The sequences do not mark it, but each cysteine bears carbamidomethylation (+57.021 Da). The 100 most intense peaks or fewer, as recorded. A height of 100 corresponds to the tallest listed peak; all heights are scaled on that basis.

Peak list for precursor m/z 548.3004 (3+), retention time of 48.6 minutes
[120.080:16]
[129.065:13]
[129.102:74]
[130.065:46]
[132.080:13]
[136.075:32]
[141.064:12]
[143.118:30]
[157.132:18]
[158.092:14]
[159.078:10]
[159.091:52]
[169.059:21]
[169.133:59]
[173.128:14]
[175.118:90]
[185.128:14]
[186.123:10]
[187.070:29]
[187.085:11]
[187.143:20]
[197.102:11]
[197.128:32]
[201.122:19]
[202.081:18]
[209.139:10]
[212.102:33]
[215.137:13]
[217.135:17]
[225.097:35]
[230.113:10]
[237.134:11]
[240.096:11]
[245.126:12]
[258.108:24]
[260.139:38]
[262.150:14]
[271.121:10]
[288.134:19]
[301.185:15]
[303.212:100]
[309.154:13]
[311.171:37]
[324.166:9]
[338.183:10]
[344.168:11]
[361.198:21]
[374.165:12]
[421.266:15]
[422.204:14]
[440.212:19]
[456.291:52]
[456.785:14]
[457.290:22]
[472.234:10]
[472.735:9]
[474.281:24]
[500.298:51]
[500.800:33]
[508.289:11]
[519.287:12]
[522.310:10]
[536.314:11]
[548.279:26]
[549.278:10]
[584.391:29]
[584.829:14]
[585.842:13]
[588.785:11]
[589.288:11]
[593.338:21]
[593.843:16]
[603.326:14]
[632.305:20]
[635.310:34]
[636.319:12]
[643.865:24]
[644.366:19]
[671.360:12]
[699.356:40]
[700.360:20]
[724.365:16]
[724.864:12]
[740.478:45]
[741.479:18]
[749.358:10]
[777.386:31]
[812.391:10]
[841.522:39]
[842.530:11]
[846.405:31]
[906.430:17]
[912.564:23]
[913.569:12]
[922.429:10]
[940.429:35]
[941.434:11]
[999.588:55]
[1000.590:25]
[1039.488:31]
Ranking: {"EGAVTWSATGVKPALR": "99%"}
Elemental formula: C73H119N21O22
Error: -2.7 ppm
Bond coverage: 11 of 15
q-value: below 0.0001
Species: Nitrospira moscoviensis
Order not shown by the fragments: E1-G2, G10-V11, P13-L15
Annotated peaks: 158.09 y1-NH3+; 159.08 a2+; 159.09 Imm-W; 169.06 b2-H2O+; 175.12 y1+; 187.07 b2+; 230.11 a3+; 240.10 b3-H2O+; 258.11 b3+; 421.27 y8++; 440.21 b5-H2O+; 456.29 y4+; 456.79 y9++; 457.29 y4+ iso1; 500.30 y10++; 500.80 y10++ iso1; 584.39 y5+; 584.83 y11-NH3++; 593.34 y11++; 593.84 y11++ iso1; 643.87 y12++; 644.37 y12++ iso1; 740.48 y7+; 741.48 y7+ iso1; 841.52 y8+; 842.53 y8+ iso1; 912.56 y9+; 913.57 y9+ iso1; 999.59 y10+; 1000.59 y10+ iso1

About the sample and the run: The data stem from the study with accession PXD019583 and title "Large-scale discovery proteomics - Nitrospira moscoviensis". Sample from Nitrospira moscoviensis. The sample: run type: fraction series; strain: M-1; genome: NZ_CP011801.1; material: cells; medium: NOB mineral salts medium with nitrite; setting: membrane bioreactor, steady state; extract: soluble protein fraction, high pH reversed-phase fractionated; fraction: high pH fraction 6. Enzyme used for proteolysis: trypsin. Measurements were performed with Q Exactive as the instrument.